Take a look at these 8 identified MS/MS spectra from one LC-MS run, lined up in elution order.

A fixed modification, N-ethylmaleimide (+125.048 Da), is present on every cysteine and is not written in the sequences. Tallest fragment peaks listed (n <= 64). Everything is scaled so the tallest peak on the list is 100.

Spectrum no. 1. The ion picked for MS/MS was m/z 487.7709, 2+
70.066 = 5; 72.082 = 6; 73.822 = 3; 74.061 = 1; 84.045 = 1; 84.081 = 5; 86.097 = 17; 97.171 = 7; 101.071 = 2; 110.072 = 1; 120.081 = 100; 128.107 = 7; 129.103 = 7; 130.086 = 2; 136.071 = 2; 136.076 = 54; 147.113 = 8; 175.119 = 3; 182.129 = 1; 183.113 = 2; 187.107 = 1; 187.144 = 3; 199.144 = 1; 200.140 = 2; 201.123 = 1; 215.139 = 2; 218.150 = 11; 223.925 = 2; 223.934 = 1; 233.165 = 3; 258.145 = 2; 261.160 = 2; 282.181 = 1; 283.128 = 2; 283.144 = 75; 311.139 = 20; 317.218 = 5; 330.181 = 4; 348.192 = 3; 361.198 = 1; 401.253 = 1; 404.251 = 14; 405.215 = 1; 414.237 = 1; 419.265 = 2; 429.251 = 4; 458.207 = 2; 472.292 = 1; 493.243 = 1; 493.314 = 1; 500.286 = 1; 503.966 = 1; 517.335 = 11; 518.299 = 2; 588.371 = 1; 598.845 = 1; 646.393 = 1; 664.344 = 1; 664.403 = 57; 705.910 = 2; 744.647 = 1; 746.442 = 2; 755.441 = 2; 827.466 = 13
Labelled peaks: 72.08 -> immonium V, 84.08 -> immonium K-NH3, 86.10 -> immonium L/I, 120.08 -> immonium F, 129.10 -> y1-H2O, 130.09 -> y1-NH3, 136.08 -> immonium Y, 147.11 -> y1, 187.11 -> internal SV, 200.14 -> y2-H2O, 201.12 -> y2-NH3, 218.15 -> y2, 233.17 -> internal FL-CO, 258.15 -> internal SVA, 261.16 -> internal FL, 283.14 -> a2, 311.14 -> b2, 317.22 -> y3, 330.18 -> internal FLS-H2O, 348.19 -> internal FLS, 404.25 -> y4, 414.24 -> y7++, 458.21 -> b3, 517.34 -> y5, 646.39 -> y6-H2O, 664.40 -> y6, 827.47 -> y7
Suggested sequence: FYFLSVAK - 99%

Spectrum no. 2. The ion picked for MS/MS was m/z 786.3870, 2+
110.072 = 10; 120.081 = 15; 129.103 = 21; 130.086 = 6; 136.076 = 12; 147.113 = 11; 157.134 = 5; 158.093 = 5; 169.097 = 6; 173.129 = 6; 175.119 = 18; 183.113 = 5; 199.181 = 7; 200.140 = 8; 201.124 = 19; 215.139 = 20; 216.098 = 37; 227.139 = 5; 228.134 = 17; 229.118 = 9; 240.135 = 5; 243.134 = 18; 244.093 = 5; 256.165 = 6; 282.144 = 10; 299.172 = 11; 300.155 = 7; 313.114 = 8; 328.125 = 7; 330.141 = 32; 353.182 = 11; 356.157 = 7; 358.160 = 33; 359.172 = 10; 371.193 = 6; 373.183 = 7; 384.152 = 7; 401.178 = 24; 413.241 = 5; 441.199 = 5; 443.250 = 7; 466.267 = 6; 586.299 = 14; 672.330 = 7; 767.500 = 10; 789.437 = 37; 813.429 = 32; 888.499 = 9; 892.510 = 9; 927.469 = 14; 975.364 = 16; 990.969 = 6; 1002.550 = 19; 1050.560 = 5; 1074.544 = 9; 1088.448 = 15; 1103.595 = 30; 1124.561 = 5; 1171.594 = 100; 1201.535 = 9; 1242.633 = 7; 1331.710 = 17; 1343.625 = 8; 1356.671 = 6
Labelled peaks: 120.08 -> immonium F, 158.09 -> y1-NH3, 175.12 -> y1, 216.10 -> b2, 313.11 -> b3-NH3, 330.14 -> b3, 359.17 -> internal PFN, 373.18 -> a4, 384.15 -> b4-NH3, 401.18 -> b4, 586.30 -> y9++, 813.43 -> y6, 927.47 -> y7, 1074.54 -> y8, 1171.59 -> y9, 1242.63 -> y10, 1356.67 -> y11
Suggested sequence: TNNAPFNPTCVLR - 99%

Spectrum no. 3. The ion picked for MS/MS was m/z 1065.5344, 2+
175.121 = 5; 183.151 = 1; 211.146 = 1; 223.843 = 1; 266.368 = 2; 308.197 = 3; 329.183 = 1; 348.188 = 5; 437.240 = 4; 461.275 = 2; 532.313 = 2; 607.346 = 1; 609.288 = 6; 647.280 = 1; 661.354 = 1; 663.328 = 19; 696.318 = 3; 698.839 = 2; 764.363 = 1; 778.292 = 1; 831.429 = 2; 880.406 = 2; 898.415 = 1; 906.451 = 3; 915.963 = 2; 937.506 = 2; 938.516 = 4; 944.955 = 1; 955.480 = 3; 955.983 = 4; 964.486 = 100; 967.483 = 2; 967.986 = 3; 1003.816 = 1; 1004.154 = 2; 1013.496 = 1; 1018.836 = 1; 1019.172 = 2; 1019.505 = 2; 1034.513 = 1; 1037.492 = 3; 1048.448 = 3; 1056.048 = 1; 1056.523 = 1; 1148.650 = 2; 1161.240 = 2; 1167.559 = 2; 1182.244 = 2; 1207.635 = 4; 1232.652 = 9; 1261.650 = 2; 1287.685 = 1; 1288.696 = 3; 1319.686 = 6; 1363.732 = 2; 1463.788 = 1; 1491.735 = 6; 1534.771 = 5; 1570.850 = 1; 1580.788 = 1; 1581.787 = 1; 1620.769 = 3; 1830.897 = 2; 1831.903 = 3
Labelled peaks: 183.15 -> internal PI-CO, 211.15 -> internal PI, 308.20 -> internal PPI, 348.19 -> y4, 437.24 -> internal PPIE, 461.28 -> y5, 532.31 -> y6, 609.29 -> internal PPIEGD, 661.35 -> y7, 880.41 -> b9-H2O, 898.42 -> b9, 915.96 -> y18++, 937.51 -> y9, 955.48 -> y19-H2O++, 955.98 -> y19-NH3++, 964.49 -> y19++, 1056.52 -> precursor-H2O++, 1232.65 -> y12, 1319.69 -> y13, 1491.74 -> y15, 1620.77 -> y16, 1830.90 -> y18, 1831.90 -> y18 iso1
Suggested sequence: TTPPIEGDSPPTYLEAIGGSK - 99%

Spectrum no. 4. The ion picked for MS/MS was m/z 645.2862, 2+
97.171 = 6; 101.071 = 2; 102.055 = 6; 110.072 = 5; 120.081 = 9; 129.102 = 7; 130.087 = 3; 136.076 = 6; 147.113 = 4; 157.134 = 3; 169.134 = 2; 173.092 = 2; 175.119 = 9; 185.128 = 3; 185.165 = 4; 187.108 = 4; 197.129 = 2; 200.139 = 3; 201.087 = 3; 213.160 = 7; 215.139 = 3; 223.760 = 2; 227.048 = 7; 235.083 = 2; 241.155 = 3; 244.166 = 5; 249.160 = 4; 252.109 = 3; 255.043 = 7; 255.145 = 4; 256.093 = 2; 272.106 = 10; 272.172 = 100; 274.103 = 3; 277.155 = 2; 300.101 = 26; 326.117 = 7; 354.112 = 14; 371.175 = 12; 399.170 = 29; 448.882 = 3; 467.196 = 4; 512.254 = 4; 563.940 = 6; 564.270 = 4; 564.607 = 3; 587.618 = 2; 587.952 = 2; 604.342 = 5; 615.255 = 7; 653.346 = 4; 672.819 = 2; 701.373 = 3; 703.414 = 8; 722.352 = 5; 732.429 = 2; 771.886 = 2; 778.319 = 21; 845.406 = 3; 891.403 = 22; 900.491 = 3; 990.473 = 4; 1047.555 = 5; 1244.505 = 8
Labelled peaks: 136.08 -> immonium Y, 175.12 -> y1, 185.17 -> internal VL-CO, 213.16 -> internal VL, 249.16 -> internal LY-CO, 255.15 -> y2-NH3, 272.11 -> a2, 272.17 -> y2, 277.16 -> internal LY, 300.10 -> b2, 371.18 -> a3, 399.17 -> b3, 512.25 -> b4, 615.26 -> y4, 778.32 -> y5, 891.40 -> y6, 990.47 -> y7
Suggested sequence: CAVLYCDPR - 99%

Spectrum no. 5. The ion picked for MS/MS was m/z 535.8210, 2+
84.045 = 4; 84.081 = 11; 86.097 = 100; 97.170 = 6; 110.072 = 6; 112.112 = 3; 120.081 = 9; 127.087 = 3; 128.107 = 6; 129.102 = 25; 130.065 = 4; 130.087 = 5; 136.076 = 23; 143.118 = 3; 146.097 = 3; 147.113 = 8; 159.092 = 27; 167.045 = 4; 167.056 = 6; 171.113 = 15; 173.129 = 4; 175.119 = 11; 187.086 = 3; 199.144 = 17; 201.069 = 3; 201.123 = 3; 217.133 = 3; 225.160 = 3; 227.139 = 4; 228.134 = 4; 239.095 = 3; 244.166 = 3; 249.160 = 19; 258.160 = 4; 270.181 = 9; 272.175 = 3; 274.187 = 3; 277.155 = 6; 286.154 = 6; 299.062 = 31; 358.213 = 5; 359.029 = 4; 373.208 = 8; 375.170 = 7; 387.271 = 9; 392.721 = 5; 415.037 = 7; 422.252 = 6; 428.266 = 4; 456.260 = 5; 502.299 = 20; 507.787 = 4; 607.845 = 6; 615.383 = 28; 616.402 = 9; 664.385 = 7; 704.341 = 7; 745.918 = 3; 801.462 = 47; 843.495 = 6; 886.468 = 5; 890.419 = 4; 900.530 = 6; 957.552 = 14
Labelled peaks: 86.10 -> immonium L/I, 143.12 -> a2, 159.09 -> immonium W, 171.11 -> b2, 175.12 -> y1, 258.16 -> internal VW-CO, 270.18 -> b3, 274.19 -> y2, 286.15 -> internal VW, 387.27 -> y3, 392.72 -> y6-NH3++, 428.27 -> a4, 456.26 -> b4, 502.30 -> y4, 615.38 -> y5, 801.46 -> y6, 900.53 -> y7, 957.55 -> y8
Suggested sequence: LGVWLDLVR - 99%

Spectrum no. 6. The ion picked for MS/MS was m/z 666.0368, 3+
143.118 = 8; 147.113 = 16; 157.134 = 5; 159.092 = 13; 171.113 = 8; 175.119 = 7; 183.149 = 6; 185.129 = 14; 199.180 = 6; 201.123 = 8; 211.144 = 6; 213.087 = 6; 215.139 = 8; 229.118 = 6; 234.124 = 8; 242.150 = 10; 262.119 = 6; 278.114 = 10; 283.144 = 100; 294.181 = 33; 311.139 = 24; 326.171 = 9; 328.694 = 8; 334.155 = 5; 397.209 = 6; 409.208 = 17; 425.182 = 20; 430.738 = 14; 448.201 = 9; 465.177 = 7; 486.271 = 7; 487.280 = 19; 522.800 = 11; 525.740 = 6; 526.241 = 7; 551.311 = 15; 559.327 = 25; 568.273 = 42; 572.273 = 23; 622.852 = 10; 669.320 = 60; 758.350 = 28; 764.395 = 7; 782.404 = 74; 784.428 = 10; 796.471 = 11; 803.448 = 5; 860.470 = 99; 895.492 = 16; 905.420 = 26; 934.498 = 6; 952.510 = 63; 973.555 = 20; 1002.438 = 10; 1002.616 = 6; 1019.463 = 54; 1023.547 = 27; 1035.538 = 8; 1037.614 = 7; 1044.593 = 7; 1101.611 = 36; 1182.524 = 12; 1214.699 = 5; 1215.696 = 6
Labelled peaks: 143.12 -> internal GI-CO, 147.11 -> y1, 157.13 -> internal LA-CO, 171.11 -> internal GI, 185.13 -> internal LA, 211.14 -> b2-NH3, 215.14 -> internal LT, 242.15 -> internal GIA, 328.69 -> b6++, 397.21 -> y3, 430.74 -> b8++, 486.27 -> internal PFGIA, 487.28 -> b9++, 522.80 -> b10++, 551.31 -> b11++, 559.33 -> b5, 568.27 -> y5, 669.32 -> y6, 764.40 -> y7-H2O, 782.40 -> y7, 796.47 -> b8-CH4SO, 803.45 -> b7, 860.47 -> b8, 895.49 -> y8, 934.50 -> y18++, 952.51 -> y9, 973.56 -> b9, 1023.55 -> y10, 1037.61 -> b11-CH4SO, 1044.59 -> b10, 1101.61 -> b11, 1214.70 -> b12, 1215.70 -> b12 iso1
Suggested sequence: KVM[Oxidation]LAPFGIAGILTGNSYK - 99%

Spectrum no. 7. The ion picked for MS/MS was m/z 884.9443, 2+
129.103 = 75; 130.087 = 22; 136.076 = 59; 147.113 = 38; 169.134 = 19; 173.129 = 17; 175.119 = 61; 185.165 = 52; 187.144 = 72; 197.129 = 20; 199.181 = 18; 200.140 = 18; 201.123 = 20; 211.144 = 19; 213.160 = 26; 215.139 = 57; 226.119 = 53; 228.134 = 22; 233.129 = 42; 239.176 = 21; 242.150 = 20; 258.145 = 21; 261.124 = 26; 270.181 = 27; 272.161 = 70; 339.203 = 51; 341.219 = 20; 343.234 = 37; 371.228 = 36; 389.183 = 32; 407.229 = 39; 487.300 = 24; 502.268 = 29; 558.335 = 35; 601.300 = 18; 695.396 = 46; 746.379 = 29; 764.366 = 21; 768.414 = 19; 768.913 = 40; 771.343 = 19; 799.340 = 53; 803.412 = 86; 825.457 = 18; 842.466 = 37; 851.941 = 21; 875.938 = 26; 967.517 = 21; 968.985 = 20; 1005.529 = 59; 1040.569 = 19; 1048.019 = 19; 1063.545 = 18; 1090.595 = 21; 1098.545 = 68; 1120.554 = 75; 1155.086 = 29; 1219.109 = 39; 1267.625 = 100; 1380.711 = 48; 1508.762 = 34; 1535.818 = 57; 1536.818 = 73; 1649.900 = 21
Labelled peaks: 136.08 -> immonium Y, 175.12 -> y1, 233.13 -> a2, 261.12 -> b2, 339.20 -> internal PQL, 389.18 -> b3, 487.30 -> y4, 502.27 -> b4, 558.34 -> y5, 601.30 -> internal PQLFD, 695.40 -> y6, 746.38 -> y12-NH3++, 764.37 -> b6, 803.41 -> y13++, 842.47 -> y7, 875.94 -> precursor-H2O++, 1005.53 -> y8, 1120.55 -> y9, 1267.63 -> y10, 1380.71 -> y11, 1508.76 -> y12
Suggested sequence: YPQLFDYFHAALQR - 99%

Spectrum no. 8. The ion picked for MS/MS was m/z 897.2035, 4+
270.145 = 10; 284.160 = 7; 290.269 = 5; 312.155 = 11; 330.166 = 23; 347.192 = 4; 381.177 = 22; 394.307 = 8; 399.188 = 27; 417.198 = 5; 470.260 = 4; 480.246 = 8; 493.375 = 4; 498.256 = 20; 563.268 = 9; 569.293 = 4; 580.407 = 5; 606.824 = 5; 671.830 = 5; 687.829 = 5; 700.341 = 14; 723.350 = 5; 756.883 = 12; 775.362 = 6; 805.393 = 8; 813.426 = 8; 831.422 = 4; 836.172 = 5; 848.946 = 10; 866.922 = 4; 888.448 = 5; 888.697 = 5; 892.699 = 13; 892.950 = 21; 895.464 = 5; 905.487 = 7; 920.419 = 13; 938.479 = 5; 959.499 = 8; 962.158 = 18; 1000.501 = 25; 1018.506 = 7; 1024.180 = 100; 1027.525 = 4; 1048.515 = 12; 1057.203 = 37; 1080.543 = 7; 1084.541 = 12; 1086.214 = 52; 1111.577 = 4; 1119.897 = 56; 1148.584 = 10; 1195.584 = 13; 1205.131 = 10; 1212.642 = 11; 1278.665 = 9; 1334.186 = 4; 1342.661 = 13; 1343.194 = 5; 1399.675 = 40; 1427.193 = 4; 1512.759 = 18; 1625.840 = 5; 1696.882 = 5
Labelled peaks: 312.16 -> b3-H2O, 330.17 -> b3, 347.19 -> y3, 399.19 -> b4-H2O, 417.20 -> b4, 498.26 -> b5-H2O, 563.27 -> y5, 569.29 -> b6-H2O, 671.83 -> y11++, 700.34 -> y12++, 756.88 -> y13++, 805.39 -> y7, 813.43 -> y14++, 848.95 -> y15++, 892.70 -> precursor-H2O++++, 892.95 -> precursor-NH3++++, 895.46 -> y23+++, 905.49 -> y16++, 920.42 -> y8, 938.48 -> y24+++, 962.16 -> y25+++, 1000.50 -> y26+++, 1018.51 -> y18-NH3++, 1024.18 -> y27+++, 1048.52 -> y9, 1057.20 -> y28+++, 1080.54 -> b29+++, 1084.54 -> y19++, 1086.21 -> y29+++, 1119.90 -> y30+++, 1148.58 -> y20++, 1195.58 -> y10, 1205.13 -> y21++, 1278.67 -> y22++, 1334.19 -> y23-NH3++, 1342.66 -> y11, 1399.68 -> y12, 1512.76 -> y13, 1625.84 -> y14, 1696.88 -> y15
Suggested sequence: DLTSVADAEQFLKDNEIAIIGFFKDLESEEAK - 99%

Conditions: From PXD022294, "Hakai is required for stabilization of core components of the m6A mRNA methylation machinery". Sample species: Drosophila melanogaster. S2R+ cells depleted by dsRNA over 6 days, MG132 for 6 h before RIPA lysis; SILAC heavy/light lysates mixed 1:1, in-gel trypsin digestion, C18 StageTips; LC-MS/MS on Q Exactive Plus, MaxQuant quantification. Recorded for this sample: strain: S2R+; material: cells; genotype: control knockdown (lacZ dsRNA). Cleavage enzyme: trypsin. Acquired on Q Exactive Plus with HCD.